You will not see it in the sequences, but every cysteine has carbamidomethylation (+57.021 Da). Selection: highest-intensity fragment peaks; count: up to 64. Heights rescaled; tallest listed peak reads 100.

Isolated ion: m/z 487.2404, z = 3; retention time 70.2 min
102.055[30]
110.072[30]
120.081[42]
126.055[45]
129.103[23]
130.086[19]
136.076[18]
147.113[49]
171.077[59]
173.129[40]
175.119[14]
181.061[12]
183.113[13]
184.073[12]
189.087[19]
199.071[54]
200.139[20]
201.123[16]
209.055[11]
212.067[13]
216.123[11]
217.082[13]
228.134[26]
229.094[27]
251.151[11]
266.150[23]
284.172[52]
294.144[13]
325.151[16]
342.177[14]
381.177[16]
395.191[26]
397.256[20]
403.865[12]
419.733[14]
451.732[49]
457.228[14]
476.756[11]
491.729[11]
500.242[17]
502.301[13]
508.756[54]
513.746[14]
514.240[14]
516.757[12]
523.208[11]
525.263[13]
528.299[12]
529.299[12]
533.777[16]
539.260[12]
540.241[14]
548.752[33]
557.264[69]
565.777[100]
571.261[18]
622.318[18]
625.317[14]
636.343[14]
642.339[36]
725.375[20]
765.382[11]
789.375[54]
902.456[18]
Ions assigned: a1 102.055, H immonium 110.072, y1-H2O 129.103, y1-NH3 130.086, y1 147.113, int. SL-CO 173.129, int. SL-H2O 183.113, a2 189.087, b2-H2O 199.071, int. LN-CO 200.139, int. SL 201.123, b2 217.082, int. LN 228.134, int. NN 229.094, int. LH 251.151, y2 284.172, int. LNN 342.177, y6++ 395.191, y3 397.256, y7-CH4SO++ 419.733, y7++ 451.732, y8-CH4SO++ 476.756, y8-NH3++ 500.242, y8++ 508.756, y4 528.299, y9-CH4SO++ 533.777, b5-H2O 540.241, y9-NH3++ 557.264, y9++ 565.777, y10++ 622.318, y5-NH3 625.317, y5 642.339, y6-CH4SO 725.375, y6 789.375, y7 902.456
Top candidate: ESLNNLM(ox)NMLHK (prob. 99%)
Chemical formula: C60H102N18O20S2
Precursor mass error: +2.4 ppm
Bond coverage: 10 of 11
Protein's organism: Pristionchus pacificus
Neutral mass: 1458.699 Da
Order not shown by the fragments: E1-S2

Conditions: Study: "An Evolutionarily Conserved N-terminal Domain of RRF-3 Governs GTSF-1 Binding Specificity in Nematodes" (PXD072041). The study covers Caenorhabditis briggsae and Pristionchus pacificus. Gravid adult lysate immunoprecipitation; short SDS-PAGE run, in-gel trypsin digestion, StageTip desalting; nano-LC C18 94 min gradient on Q Exactive Plus, top 10 data-dependent acquisition, label-free quantification with MaxQuant. Experimental condition: material: whole animals (gravid adults); genotype: wild type; treatment: IgG control (rabbit IgG); time: adult; extract: immunoprecipitation. Peptides were produced with trypsin as the protease. The mass spectrometer used was Q Exactive Plus, with HCD as the fragmentation method.